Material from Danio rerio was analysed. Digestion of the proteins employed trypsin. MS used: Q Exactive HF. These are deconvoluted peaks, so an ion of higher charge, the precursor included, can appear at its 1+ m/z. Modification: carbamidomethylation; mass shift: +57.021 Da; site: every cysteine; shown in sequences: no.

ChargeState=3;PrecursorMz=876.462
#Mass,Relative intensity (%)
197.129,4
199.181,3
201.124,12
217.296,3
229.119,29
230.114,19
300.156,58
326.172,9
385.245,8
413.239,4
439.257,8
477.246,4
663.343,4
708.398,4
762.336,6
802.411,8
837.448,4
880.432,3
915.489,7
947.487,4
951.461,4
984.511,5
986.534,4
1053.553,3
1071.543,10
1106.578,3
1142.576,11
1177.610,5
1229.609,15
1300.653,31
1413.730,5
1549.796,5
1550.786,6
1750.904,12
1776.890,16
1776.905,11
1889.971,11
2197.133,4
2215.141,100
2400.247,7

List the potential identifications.
VEALPVELPEHIASASFETYAVVR (prob. 0.99)

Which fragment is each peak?
y6 at 708.398 | y7 at 837.448 | y8 at 984.511 | y9 at 1071.543 | y10 at 1142.576 | y11 at 1229.609 | y12 at 1300.653 | y13 at 1413.730 | y14 at 1550.786 | y16 at 1776.890 | y17 at 1889.971 | y20 at 2215.141 | b2 at 229.119 | b3 at 300.156 | b4 at 413.239 | b22++ at 1177.610 | y9-H2O at 1053.553 | y16-NH3++ at 880.432 | y20-H2O at 2197.133 | a2 at 201.124 | a4 at 385.245 | PV internal at 197.129 | ASA internal at 230.114 | PVE internal at 326.172 | LPVE internal at 439.257 | LPEH internal at 477.246

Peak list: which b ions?
b2, b3, b4 and b22.

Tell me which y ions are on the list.
y6, y7, y8, y9, y10, y11, y12, y13, y14, y16, y17 and y20.

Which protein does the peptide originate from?
Vitellogenin 1 (vtg1, Q1LWN2), residues 897 to 920; the same sequence is also encoded elsewhere (other genes: 1).

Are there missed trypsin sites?
The peptide contains none.